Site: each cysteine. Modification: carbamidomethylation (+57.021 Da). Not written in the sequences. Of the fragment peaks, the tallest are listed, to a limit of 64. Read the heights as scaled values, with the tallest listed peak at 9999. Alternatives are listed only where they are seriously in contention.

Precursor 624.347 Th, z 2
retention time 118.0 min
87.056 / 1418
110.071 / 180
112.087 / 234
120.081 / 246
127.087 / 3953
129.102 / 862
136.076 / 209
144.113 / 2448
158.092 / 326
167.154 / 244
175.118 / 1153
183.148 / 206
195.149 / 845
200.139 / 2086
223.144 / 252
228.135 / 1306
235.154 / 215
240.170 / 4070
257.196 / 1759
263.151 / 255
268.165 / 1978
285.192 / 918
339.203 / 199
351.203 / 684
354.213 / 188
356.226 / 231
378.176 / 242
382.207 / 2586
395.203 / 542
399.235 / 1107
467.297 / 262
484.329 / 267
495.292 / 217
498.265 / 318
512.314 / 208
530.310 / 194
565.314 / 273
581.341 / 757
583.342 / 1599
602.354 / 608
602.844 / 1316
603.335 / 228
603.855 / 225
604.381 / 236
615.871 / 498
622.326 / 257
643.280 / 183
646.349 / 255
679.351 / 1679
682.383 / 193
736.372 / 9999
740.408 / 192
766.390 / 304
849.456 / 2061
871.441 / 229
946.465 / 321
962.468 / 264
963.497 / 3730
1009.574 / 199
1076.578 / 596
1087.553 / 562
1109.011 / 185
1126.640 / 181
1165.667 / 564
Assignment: [Carbamyl]-KLNIGGGGLGYR (confidence 0.99)
Matched intensity: 63%
Source protein: ATP-dependent RNA helicase DDX42 (DDX42, Q86XP3)
Taxon: Homo sapiens
Residues the ladder does not order: G10-Y11
Explained peaks: 87.056 -> Imm-N | 112.087 -> Imm-R-NH3 | 136.076 -> Imm-Y | 144.113 -> a1 | 158.092 -> y1-NH3 | 175.118 -> y1 | 200.139 -> int LN-CO | 228.135 -> int LN | 257.196 -> a2 | 268.165 -> b2-NH3 | 285.192 -> b2 | 378.176 -> y3-NH3 | 382.207 -> b3-NH3 | 395.203 -> y3 | 399.235 -> b3 | 495.292 -> b4-NH3 | 512.314 -> b4 | 565.314 -> y5 | 622.326 -> y6 | 679.351 -> y7 | 736.372 -> y8 | 740.408 -> b8 | 849.456 -> y9 | 946.465 -> y10-NH3 | 963.497 -> y10 | 1076.578 -> y11

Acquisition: The sample was sourced from Homo sapiens. Conditions of this sample: strain: LoVo. Enzyme: trypsin. Fragmentation = HCD.